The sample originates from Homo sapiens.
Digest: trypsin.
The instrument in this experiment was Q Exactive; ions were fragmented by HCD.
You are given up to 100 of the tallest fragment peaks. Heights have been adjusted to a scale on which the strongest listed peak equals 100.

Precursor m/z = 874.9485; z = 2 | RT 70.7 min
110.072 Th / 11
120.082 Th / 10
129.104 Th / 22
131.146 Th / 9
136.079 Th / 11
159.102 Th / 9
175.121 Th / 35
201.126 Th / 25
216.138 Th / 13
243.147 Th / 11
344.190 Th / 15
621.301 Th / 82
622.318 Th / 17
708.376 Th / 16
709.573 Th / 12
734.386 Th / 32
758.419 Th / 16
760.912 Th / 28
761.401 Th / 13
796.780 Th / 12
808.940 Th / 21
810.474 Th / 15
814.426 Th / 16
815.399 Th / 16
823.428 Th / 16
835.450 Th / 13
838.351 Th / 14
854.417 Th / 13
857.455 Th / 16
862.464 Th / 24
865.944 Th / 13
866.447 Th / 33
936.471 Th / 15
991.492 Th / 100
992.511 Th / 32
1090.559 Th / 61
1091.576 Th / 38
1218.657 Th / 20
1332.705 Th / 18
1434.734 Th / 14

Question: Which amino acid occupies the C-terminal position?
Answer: The residue is arginine (R).

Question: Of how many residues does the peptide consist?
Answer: 15 amino acid residues.

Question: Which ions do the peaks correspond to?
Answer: [(175.121, "y1"), (621.301, "y5"), (734.386, "y6"), (862.464, "y7"), (991.492, "y8"), (1090.559, "y9"), (1218.657, "y10"), (1332.705, "y11"), (758.419, "b7"), (708.376, "y12-H2O 2+"), (808.940, "y14-NH3 2+"), (201.126, "a2"), (865.944, "p-H2O 2+"), (866.447, "p-NH3 2+"), (243.147, "int. NK"), (136.079, "imm(Y)")]

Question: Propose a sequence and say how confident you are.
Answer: DISTNKVEQIPYGER
Assignment confidence: 0.99

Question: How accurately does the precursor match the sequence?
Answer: The theoretical m/z is 874.9443, which gives an error of +4.8 ppm.

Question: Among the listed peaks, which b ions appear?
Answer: b7.